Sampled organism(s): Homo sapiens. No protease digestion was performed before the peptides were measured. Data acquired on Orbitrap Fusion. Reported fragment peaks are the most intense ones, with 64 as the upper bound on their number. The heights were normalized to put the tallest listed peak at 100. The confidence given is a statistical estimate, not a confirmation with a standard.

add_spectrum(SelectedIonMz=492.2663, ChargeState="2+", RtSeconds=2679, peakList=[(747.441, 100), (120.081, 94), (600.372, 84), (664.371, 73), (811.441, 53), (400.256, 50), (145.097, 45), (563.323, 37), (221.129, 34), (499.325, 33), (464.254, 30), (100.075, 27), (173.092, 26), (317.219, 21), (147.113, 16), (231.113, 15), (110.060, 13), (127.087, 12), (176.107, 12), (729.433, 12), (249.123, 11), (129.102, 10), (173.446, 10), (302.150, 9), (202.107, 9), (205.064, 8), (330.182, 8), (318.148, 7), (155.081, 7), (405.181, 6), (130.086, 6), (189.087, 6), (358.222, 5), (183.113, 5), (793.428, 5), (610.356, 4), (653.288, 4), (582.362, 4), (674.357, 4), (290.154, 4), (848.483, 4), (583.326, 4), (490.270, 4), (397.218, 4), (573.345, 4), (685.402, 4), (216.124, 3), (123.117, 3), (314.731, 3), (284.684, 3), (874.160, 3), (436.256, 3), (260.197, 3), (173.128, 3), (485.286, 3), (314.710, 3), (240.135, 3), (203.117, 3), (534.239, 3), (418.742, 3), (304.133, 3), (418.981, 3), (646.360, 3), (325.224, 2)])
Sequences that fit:
1) ATFTVM[+15.9949]GLK [very high, 99%]
PTMs: oxidation on M6 | Theoretical neutral mass: 982.5158 Da | Precursor error: +2.3 ppm | Cleavages seen: 7 of 8 | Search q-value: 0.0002 | Precursor neutral mass: 982.518 Da | Residues the ladder does not order: A1-T2
Peak annotations: 120.081 imm(F); 129.102 y1-H2O+; 130.086 y1-NH3+; 145.097 a2+; 147.113 y1+; 155.081 b2-H2O+; 173.092 b2+; 205.064 int(M[+15.9949]G); 221.129 int(TF-CO); 231.113 int(TF-H2O); 249.123 int(TF); 260.197 y2+; 302.150 b3-H2O+; 304.133 int(VM[+15.9949]G); 317.219 y3+; 318.148 int(M[+15.9949]GL); 397.218 y7-H2O++; 400.256 y4-CH4SO+; 405.181 int(TVM[+15.9949]G); 464.254 y4+; 499.325 y5-CH4SO+; 563.323 y5+; 600.372 y6-CH4SO+; 646.360 y6-H2O+; 664.371 y6+; 747.441 y7-CH4SO+; 793.428 y7-H2O+; 811.441 y7+; 848.483 y8-CH4SO+